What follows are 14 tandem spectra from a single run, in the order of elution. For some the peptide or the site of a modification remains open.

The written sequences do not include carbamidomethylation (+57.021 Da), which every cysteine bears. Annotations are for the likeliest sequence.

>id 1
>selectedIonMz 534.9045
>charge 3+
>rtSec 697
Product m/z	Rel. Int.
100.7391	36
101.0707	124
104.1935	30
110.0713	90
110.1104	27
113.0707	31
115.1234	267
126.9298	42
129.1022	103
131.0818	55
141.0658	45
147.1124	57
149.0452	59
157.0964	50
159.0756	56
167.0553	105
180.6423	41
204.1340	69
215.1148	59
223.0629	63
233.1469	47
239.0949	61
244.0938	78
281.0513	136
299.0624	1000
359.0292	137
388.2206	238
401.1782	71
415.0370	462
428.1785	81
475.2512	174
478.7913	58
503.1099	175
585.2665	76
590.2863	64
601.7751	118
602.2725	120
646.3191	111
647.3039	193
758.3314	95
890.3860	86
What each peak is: 147.1124 -> y1, 204.1340 -> y2, 388.2206 -> y4, 475.2512 -> y5, 590.2863 -> y6, 647.3039 -> y7, 890.3860 -> y9, 601.7751 -> y12(2+), 159.0756 -> b2, 401.1782 -> b4, 585.2665 -> b6, 129.1022 -> y1-18, 758.3314 -> y8-17, 141.0658 -> b2-18, 131.0818 -> a2, 428.1785 -> int PSQD, 101.0707 -> Imm-Q, 602.2725 -> y12(2+) 13C
Interpretation: GTQNPSQDQGN[Deamidated]SPSGK
How sure: 98%

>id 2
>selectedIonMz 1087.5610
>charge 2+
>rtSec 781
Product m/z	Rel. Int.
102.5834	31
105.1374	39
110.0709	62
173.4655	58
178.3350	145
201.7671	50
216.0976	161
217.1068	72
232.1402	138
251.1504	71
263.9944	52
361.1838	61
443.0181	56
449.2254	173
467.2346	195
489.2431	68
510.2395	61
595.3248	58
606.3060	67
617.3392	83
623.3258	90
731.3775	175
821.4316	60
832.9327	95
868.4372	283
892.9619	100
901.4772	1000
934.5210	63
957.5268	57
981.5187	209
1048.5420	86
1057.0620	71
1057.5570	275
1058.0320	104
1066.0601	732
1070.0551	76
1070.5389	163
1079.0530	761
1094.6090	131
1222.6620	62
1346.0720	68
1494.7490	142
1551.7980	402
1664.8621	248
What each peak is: 232.1402 -> y2, 361.1838 -> y3, 489.2431 -> y4, 617.3392 -> y5, 731.3775 -> y6, 868.4372 -> y7, 981.5187 -> y8, 1094.6090 -> y9, 1222.6620 -> y10, 1494.7490 -> y13, 1551.7980 -> y14, 1664.8621 -> y15, 832.9327 -> y15(2+), 901.4772 -> y16(2+), 510.2395 -> b4, 623.3258 -> b5, 892.9619 -> y16-17(2+), 606.3060 -> b5-17, 1079.0530 -> precursor-17(2+), 216.0976 -> int SQ, 251.1504 -> int HL, 110.0709 -> Imm-H
Interpretation: SQ[Deamidated]RHLGGSQQLLHNKQEGR
How sure: 90%

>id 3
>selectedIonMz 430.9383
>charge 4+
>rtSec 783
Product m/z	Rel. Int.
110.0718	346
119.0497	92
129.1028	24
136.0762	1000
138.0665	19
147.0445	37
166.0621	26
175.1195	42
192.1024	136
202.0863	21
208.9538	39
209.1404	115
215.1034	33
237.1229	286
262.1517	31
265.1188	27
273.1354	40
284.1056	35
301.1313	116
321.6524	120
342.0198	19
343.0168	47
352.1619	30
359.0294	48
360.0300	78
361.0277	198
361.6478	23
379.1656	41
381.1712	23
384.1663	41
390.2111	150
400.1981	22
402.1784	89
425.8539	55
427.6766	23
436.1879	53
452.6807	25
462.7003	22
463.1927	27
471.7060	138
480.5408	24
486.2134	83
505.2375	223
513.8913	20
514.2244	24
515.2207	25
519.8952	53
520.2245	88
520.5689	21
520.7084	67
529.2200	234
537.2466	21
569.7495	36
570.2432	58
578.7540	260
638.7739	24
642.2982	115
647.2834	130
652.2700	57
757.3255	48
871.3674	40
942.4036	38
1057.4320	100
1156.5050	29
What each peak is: 175.1195 -> y1, 262.1517 -> y2, 390.2111 -> y3, 505.2375 -> y4, 642.2982 -> y5, 321.6524 -> y5(2+), 757.3255 -> y6, 379.1656 -> y6(2+), 871.3674 -> y7, 436.1879 -> y7(2+), 942.4036 -> y8, 471.7060 -> y8(2+), 1057.4320 -> y9, 529.2200 -> y9(2+), 1156.5050 -> y10, 578.7540 -> y10(2+), 647.2834 -> y11(2+), 486.2134 -> y12(3+), 519.8952 -> y13(3+), 265.1188 -> b2, 427.6766 -> y7-17(2+), 462.7003 -> y8-18(2+), 463.1927 -> y8-17(2+), 520.7084 -> y9-17(2+), 569.7495 -> y10-18(2+), 570.2432 -> y10-17(2+), 638.7739 -> y11-17(2+), 381.1712 -> b6-18(2+), 237.1229 -> a2, 215.1034 -> int VD, 273.1354 -> int YH-28, 301.1313 -> int YH, 352.1619 -> int HVD, 384.1663 -> int TYH-18, 400.1981 -> int YHV, 402.1784 -> int TYH, 110.0718 -> Imm-H, 136.0762 -> Imm-Y
Interpretation: YTYHVDANDHDQSR
How sure: 99%

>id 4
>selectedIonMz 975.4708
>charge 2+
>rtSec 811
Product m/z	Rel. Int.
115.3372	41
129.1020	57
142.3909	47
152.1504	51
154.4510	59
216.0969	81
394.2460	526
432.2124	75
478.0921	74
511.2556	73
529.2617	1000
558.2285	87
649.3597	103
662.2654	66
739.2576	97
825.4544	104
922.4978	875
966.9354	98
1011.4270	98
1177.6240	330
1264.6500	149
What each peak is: 432.2124 -> y4, 529.2617 -> y5, 825.4544 -> y8, 922.4978 -> y9, 1177.6240 -> y12, 1264.6500 -> y13, 216.0969 -> b2, 558.2285 -> b5, 511.2556 -> y5-18, 1011.4270 -> b10-17, 394.2460 -> int PPAK
Interpretation: NTNNNQSPSAPPAKPPSTQ
How sure: 90%

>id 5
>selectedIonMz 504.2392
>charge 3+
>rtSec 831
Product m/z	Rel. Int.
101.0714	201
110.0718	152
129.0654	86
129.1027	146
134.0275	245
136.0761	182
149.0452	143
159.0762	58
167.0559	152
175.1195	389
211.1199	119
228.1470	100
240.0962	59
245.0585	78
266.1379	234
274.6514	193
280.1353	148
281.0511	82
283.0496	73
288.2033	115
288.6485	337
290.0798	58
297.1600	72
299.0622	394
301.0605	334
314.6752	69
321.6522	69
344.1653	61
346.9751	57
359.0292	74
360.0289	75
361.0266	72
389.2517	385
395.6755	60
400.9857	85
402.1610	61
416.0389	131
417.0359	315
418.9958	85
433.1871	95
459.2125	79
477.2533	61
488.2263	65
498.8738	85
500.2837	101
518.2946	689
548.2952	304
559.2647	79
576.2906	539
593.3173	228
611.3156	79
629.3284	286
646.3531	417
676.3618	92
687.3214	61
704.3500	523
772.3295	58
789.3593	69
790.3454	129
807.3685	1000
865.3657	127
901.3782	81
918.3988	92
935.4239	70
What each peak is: 175.1195 -> y1, 288.2033 -> y2, 389.2517 -> y3, 518.2946 -> y4, 807.3685 -> y6, 935.4239 -> y7, 228.1470 -> b2, 576.2906 -> b5, 288.6485 -> b5(2+), 704.3500 -> b6, 500.2837 -> y4-18, 629.3284 -> y5-18, 789.3593 -> y6-18, 790.3454 -> y6-17, 395.6755 -> y6-17(2+), 918.3988 -> y7-17, 459.2125 -> y7-18(2+), 211.1199 -> b2-17, 488.2263 -> b4-17, 559.2647 -> b5-17, 280.1353 -> b5-17(2+), 687.3214 -> b6-17, 344.1653 -> b6-17(2+), 548.2952 -> a5, 290.0798 -> int CQ[Deamidated], 101.0714 -> Imm-Q, 136.0761 -> Imm-Y
Interpretation: ARYNAQCQ[Deamidated]ETIR
How sure: 75%
Competing matches: ARYNAQ[Deamidated]CQETIR - 25%

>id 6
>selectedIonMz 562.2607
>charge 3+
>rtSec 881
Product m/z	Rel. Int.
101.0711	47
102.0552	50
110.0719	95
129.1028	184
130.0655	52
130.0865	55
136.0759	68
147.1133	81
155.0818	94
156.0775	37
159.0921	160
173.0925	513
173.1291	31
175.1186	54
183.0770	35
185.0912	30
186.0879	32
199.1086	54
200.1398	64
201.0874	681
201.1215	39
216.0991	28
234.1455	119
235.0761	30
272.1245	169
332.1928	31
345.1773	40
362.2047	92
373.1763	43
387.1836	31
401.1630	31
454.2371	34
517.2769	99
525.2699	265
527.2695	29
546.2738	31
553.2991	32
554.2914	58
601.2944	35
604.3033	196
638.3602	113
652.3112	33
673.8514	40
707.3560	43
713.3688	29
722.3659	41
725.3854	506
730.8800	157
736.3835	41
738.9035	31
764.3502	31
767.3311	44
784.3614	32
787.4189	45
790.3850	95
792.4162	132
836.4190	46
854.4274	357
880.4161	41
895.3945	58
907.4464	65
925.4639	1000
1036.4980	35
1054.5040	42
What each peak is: 147.1133 -> y1, 332.1928 -> y3, 517.2769 -> y5, 604.3033 -> y6, 790.3850 -> y7, 199.1086 -> b2, 652.3112 -> b6, 767.3311 -> b7, 895.3945 -> b8, 129.1028 -> y1-18, 130.0865 -> y1-17, 200.1398 -> y2-18, 201.1215 -> y2-17, 387.1836 -> y7-17(2+), 101.0711 -> Imm-Q, 159.0921 -> Imm-W
Interpretation: TPNPNQDQWSGQNAK
How sure: 90%

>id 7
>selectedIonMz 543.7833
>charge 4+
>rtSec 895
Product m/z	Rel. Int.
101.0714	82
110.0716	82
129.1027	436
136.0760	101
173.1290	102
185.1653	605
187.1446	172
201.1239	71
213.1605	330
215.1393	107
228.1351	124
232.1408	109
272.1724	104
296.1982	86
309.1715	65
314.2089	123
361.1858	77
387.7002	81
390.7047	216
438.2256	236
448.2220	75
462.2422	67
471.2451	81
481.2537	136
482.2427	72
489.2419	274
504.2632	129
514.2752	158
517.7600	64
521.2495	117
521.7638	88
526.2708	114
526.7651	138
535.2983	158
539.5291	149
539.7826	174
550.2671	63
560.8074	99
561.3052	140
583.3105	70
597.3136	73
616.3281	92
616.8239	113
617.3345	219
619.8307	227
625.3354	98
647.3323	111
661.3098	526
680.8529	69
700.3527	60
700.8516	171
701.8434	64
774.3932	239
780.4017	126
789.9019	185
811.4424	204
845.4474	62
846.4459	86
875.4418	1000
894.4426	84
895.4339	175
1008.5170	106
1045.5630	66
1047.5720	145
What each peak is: 232.1408 -> y2, 361.1858 -> y3, 489.2419 -> y4, 617.3345 -> y5, 309.1715 -> y5(2+), 780.4017 -> y6, 390.7047 -> y6(2+), 895.4339 -> y7, 448.2220 -> y7(2+), 1008.5170 -> y8, 561.3052 -> y9(2+), 625.3354 -> y10(2+), 789.9019 -> y14(2+), 846.4459 -> y15(2+), 481.2537 -> b4, 462.2422 -> b9(2+), 526.2708 -> b10(2+), 616.3281 -> y10-18(2+), 616.8239 -> y10-17(2+), 680.8529 -> y11-17(2+), 517.7600 -> b10-17(2+), 539.5291 -> precursor-17(4+), 228.1351 -> int LGG, 101.0714 -> Imm-Q, 110.0716 -> Imm-H, 136.0760 -> Imm-Y, 539.7826 -> precursor-17(4+) 13C
Interpretation: SKQHLGGSQQLLN[Deamidated]YKQEGR
How sure: 95%

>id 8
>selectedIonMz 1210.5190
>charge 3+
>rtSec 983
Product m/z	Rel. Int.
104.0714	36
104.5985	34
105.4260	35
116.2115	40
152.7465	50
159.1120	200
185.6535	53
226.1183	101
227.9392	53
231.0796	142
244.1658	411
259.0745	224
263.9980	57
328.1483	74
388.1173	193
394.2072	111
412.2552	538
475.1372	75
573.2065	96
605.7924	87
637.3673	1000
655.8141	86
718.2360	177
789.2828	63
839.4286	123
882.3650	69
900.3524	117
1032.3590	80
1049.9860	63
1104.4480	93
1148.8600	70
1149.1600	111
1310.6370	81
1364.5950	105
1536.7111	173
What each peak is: 244.1658 -> y2, 412.2552 -> y4, 637.3673 -> y6, 839.4286 -> y8, 1310.6370 -> y13, 655.8141 -> y13(2+), 1536.7111 -> y15, 1049.9860 -> y20(2+), 159.1120 -> a2, 226.1183 -> int PQ, 328.1483 -> int PET, 394.2072 -> int PQPA
Interpretation: SVPCESNEANEANEAN[Deamidated]KTM[Oxidation]PETPTGDSDPQPAPK
How sure: 40%
Competing matches: SVPCESN[Deamidated]EANEANEANKTM[Oxidation]PETPTGDSDPQPAPK - 5%; SVPCESNEANEAN[Deamidated]EANKTM[Oxidation]PETPTGDSDPQPAPK - 5%; SVPCESNEAN[Deamidated]EANEANKTM[Oxidation]PETPTGDSDPQPAPK - 5%

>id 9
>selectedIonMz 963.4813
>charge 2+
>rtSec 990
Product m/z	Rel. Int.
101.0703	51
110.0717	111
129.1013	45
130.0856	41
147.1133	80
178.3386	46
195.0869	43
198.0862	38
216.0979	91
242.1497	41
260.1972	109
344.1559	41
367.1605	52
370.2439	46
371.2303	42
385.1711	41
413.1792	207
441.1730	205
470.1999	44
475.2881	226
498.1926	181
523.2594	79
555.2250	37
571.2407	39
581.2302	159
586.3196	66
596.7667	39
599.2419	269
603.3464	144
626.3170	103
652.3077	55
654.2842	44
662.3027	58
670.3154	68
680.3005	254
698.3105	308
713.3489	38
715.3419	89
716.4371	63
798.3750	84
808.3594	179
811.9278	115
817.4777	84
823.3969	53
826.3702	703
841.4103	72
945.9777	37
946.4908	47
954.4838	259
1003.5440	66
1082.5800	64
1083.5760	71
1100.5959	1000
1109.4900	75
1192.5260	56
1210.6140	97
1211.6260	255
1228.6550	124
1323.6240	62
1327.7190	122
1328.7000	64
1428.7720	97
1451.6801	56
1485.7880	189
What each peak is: 147.1133 -> y1, 260.1972 -> y2, 475.2881 -> y4, 603.3464 -> y5, 716.4371 -> y6, 817.4777 -> y7, 1003.5440 -> y9, 1100.5959 -> y10, 1228.6550 -> y11, 1327.7190 -> y12, 1428.7720 -> y13, 1485.7880 -> y14, 811.9278 -> y15(2+), 441.1730 -> b4, 498.1926 -> b5, 599.2419 -> b6, 698.3105 -> b7, 826.3702 -> b8, 1109.4900 -> b11, 1323.6240 -> b13, 1451.6801 -> b14, 129.1013 -> y1-18, 130.0856 -> y1-17, 370.2439 -> y3-18, 371.2303 -> y3-17, 586.3196 -> y5-17, 1082.5800 -> y10-18, 1083.5760 -> y10-17, 1211.6260 -> y11-17, 581.2302 -> b6-18, 680.3005 -> b7-18, 808.3594 -> b8-18, 1192.5260 -> b12-18, 596.7667 -> b12-18(2+), 413.1792 -> a4, 470.1999 -> a5, 670.3154 -> a7, 798.3750 -> a8, 954.4838 -> precursor-18(2+), 195.0869 -> int HG, 198.0862 -> int QS-18, 216.0979 -> int QS, 242.1497 -> int IQ, 344.1559 -> int QSQ, 385.1711 -> int PGET, 626.3170 -> int PGETIQ, 101.0703 -> Imm-Q, 110.0717 -> Imm-H
Interpretation: TSDHGTVQPGETIQSQIK
How sure: 99%

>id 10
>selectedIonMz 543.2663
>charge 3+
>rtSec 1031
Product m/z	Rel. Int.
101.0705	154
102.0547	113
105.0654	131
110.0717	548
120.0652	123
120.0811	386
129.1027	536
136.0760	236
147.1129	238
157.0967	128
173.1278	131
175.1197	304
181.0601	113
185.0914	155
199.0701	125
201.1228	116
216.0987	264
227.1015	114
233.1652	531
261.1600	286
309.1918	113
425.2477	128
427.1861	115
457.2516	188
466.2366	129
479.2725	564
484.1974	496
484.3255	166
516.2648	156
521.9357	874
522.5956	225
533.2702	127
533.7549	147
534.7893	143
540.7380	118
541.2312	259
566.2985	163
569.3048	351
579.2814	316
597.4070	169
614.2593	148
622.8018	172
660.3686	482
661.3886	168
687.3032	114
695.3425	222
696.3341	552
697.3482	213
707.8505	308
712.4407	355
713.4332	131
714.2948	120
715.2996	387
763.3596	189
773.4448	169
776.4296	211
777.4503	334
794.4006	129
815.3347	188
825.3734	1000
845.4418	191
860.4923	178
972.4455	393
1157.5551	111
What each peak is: 175.1197 -> y1, 776.4296 -> y6, 457.2516 -> y7(2+), 541.2312 -> b5, 715.2996 -> b7, 484.1974 -> b9(2+), 540.7380 -> b10(2+), 614.2593 -> b11(2+), 484.3255 -> y4-64, 597.4070 -> y5-64, 425.2477 -> y7-64(2+), 687.3032 -> a7, 521.9357 -> precursor-64(3+), 110.0717 -> Imm-H
Interpretation: RPGDDSSHDLM[Oxidation]LLR
How sure: 99%

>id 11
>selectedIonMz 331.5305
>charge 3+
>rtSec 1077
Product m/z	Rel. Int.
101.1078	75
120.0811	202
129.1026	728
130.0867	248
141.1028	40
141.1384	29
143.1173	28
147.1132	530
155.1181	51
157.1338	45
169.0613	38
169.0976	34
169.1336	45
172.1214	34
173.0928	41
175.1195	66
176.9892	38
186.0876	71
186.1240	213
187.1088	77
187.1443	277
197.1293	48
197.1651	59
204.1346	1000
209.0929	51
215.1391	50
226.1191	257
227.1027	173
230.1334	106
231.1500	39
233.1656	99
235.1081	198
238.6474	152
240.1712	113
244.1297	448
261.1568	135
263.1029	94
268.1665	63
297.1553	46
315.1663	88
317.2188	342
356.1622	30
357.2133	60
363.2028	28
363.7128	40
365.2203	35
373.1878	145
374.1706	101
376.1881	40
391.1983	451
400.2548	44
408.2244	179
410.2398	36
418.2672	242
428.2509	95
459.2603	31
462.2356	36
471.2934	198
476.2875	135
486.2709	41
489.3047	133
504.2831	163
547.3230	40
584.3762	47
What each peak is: 147.1132 -> y1, 204.1346 -> y2, 317.2188 -> y3, 418.2672 -> y4, 489.3047 -> y5, 244.1297 -> b2, 391.1983 -> b3, 504.2831 -> b4, 129.1026 -> y1-18, 130.0867 -> y1-17, 186.1240 -> y2-18, 187.1088 -> y2-17, 400.2548 -> y4-18, 471.2934 -> y5-18, 584.3762 -> y6-18, 226.1191 -> b2-18, 227.1027 -> b2-17, 373.1878 -> b3-18, 374.1706 -> b3-17, 486.2709 -> b4-18, 101.1078 -> a1, 363.2028 -> a3, 476.2875 -> a4, 173.0928 -> int AT, 187.1443 -> int TL-28, 197.1293 -> int TL-18, 215.1391 -> int TL, 235.1081 -> int DF-28, 263.1029 -> int DF, 376.1881 -> int DFI, 120.0811 -> Imm-F
Interpretation: KDFIATLGK
How sure: 99%

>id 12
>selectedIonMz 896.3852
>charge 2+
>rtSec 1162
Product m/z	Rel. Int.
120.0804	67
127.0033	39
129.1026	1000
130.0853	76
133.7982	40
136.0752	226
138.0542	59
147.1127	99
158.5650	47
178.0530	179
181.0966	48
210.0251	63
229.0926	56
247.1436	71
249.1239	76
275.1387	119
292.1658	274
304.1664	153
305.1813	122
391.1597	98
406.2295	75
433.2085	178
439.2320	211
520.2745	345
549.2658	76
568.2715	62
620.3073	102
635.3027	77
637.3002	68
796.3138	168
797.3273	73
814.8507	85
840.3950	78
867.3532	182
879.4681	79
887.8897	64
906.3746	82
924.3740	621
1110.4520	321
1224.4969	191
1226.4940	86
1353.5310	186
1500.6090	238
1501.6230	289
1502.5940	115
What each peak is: none
Interpretation: not identified

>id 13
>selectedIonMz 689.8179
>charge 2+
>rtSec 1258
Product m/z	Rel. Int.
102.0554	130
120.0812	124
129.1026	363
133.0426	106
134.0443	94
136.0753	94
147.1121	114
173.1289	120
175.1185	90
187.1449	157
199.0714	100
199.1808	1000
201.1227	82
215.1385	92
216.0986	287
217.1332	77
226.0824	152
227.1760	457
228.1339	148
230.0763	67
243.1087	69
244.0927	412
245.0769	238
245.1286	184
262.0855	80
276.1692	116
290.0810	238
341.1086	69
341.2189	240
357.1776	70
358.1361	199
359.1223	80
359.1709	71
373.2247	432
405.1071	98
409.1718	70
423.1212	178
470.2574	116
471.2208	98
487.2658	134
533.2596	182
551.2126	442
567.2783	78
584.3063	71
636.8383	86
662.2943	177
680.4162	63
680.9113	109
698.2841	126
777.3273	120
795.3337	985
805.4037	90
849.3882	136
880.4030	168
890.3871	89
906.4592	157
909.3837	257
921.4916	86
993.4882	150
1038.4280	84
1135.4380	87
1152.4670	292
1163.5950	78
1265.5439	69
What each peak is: 134.0443 -> y1, 423.1212 -> y3, 551.2126 -> y4, 698.2841 -> y5, 795.3337 -> y6, 909.3837 -> y7, 1038.4280 -> y8, 1152.4670 -> y9, 1265.5439 -> y10, 227.1760 -> b2, 341.2189 -> b3, 470.2574 -> b4, 584.3063 -> b5, 245.0769 -> y2-18, 405.1071 -> y3-18, 777.3273 -> y6-18, 1135.4380 -> y9-17, 567.2783 -> b5-17, 199.1808 -> a2, 216.0986 -> int NE-28, 217.1332 -> int PF-28, 226.0824 -> int NE-18, 228.1339 -> int LN, 244.0927 -> int NE, 245.1286 -> int PF, 262.0855 -> int CE-28, 276.1692 -> int FK, 290.0810 -> int CE, 357.1776 -> int LNE, 358.1361 -> int NEN, 359.1709 -> int NPF, 373.2247 -> int PFK, 471.2208 -> int LNEN, 487.2658 -> int NPFK, 533.2596 -> int PFKC, 662.2943 -> int PFKCE, 102.0554 -> Imm-E, 120.0812 -> Imm-F, 133.0426 -> Imm-C(cam)
Interpretation: LLNENPFKCED
How sure: 99%

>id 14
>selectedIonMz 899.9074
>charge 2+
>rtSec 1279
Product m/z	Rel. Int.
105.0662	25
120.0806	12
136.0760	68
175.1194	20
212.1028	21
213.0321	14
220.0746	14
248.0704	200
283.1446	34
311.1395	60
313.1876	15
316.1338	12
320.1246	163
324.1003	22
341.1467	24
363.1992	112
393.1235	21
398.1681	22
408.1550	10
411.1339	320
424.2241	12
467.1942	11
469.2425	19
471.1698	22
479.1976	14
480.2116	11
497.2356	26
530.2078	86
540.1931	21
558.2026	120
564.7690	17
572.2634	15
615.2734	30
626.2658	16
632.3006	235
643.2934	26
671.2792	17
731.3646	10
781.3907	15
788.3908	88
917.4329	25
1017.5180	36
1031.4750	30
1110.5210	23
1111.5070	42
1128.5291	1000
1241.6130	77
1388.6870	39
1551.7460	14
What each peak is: 175.1194 -> y1, 363.1992 -> y3, 632.3006 -> y6, 731.3646 -> y7, 788.3908 -> y8, 917.4329 -> y9, 1031.4750 -> y10, 1128.5291 -> y11, 564.7690 -> y11(2+), 1241.6130 -> y12, 1388.6870 -> y13, 1551.7460 -> y14, 248.0704 -> b2, 411.1339 -> b3, 558.2026 -> b4, 615.2734 -> y6-17, 1110.5210 -> y11-18, 1111.5070 -> y11-17, 393.1235 -> b3-18, 540.1931 -> b4-18, 220.0746 -> a2, 530.2078 -> a4, 212.1028 -> int PN, 283.1446 -> int YF-28, 311.1395 -> int YF, 324.1003 -> int CY, 341.1467 -> int PNE, 398.1681 -> int PNEG, 424.2241 -> int YFI, 471.1698 -> int CYF, 497.2356 -> int PNEGV, 120.0806 -> Imm-F, 136.0760 -> Imm-Y
Interpretation: SCYFIPNEGVPGDSTR
How sure: 99%

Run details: Taxon: Homo sapiens. Conditions of this sample: material: sperm; extract: acid-extracted protamines, gel bands of protamine 1 and 2. Protease used: trypsin. Run on Orbitrap Fusion Lumos.